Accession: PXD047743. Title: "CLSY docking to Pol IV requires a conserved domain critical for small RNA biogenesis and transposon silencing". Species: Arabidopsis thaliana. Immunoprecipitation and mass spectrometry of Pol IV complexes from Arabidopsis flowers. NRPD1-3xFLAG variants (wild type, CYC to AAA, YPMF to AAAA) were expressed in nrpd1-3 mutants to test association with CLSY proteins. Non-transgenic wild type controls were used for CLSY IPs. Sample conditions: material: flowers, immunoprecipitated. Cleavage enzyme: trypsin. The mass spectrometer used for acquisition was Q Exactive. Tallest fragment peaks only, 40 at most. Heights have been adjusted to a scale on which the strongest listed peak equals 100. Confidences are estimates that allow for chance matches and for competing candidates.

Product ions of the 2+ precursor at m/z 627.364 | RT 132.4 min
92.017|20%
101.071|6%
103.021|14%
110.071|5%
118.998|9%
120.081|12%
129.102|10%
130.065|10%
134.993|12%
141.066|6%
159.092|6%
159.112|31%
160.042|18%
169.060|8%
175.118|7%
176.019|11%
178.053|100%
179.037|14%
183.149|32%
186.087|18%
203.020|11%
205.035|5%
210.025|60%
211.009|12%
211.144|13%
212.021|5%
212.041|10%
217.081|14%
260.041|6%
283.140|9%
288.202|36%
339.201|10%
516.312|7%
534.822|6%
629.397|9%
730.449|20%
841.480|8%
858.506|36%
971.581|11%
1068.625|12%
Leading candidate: ANPLQTLIDLR (confidence 99%)
Modified residues: none | Molecular formula: C55H96N16O17 | Calculated mass: 1252.7139 Da | Intensity explained: 31% | Bonds covered: 8 of 10 | Neutral mass: 1252.713 Da | Order taken from the database: A1-N2, I8-D9
Peak assignments: 101.071 is Imm-Q; 169.060 is b2-NH3; 175.118 is y1; 186.087 is b2; 283.140 is b3; 288.202 is y2; 339.201 is internal PLQ; 516.312 is y4; 534.822 is y9++; 629.397 is y5; 730.449 is y6; 841.480 is y7-NH3; 858.506 is y7; 971.581 is y8; 1068.625 is y9